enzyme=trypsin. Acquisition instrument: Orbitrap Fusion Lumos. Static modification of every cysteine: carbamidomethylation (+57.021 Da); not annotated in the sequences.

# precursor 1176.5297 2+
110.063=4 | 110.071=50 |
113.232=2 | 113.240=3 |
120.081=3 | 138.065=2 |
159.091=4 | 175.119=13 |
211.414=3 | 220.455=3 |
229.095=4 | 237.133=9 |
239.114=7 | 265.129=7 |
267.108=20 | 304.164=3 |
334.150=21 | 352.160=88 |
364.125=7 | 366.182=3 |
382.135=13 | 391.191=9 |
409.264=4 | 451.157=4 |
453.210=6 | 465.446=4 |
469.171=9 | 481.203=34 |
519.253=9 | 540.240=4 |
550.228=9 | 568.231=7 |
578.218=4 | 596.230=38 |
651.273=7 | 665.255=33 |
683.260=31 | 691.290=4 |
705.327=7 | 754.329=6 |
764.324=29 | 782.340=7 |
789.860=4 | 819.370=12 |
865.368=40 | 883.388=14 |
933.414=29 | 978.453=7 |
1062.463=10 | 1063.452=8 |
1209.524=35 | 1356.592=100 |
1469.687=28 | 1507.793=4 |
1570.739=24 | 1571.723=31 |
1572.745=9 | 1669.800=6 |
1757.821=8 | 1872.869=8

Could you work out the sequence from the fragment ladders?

The precursor, m/z 1176.5297 with charge state 2+, has neutral mass 2351.045 Da.

y ions: C-terminus first, starting mass water plus a proton (19.018):
y1 175.119: +156.101 = R
y2 304.164: +129.045 = E
y3 391.191: +87.027 = S
y4 519.253: +128.062 = Q
y5 705.327: +186.074 = W
y6 819.370: +114.043 = N
y7 933.414: +114.044 = N
y8 1062.463: +129.049 = E
y9 1209.524: +147.061 = F
y10 1356.592: +147.068 = F
y11 1469.687: +113.095 = L/I
y12 1570.739: +101.052 = T
y13 1669.800: +99.061 = V
Intact peptide (MH+) less the final y ion: 682.25 = a stretch of undetermined residues

b series, reading in from the N-terminus, initial value a proton (1.007):
b? 352.160: +351.153 = a stretch of undetermined residues
b? 481.203: +129.043 = E
b? 596.230: +115.027 = D
b? 683.260: +87.030 = S
b? 782.340: +99.080 = V
b? 883.388: +101.048 = T

These steps get as far as [351.153]EDSVTLFFENNWQSER, leaving the gaps open. Any L could be I.

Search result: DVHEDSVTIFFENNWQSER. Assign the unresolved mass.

DVH accounts for the 351.153 gap (calc. 351.154).
Peptide mass: 2351.045 Da (calculated).

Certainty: 0.99
Identified fragments:
immonium H	110.071
immonium F	120.081
immonium W	159.091
y1	175.119
internal NN	229.095
internal VH	237.133
internal HE-CO	239.114
internal HE	267.108
y2	304.164
b3-H2O	334.150
b3	352.160
internal HED-H2O	364.125
internal HED	382.135
y3	391.191
a4	453.210
b4	481.203
y4	519.253
a5	568.231
b5-H2O	578.218
b5	596.230
b6-H2O	665.255
b6	683.260
y5	705.327
b7-H2O	764.324
b7	782.340
y6	819.370
b8-H2O	865.368
b8	883.388
y7	933.414
b9-H2O	978.453
y8	1062.463
y9	1209.524
y10	1356.592
y11	1469.687
y12	1570.739
y13	1669.800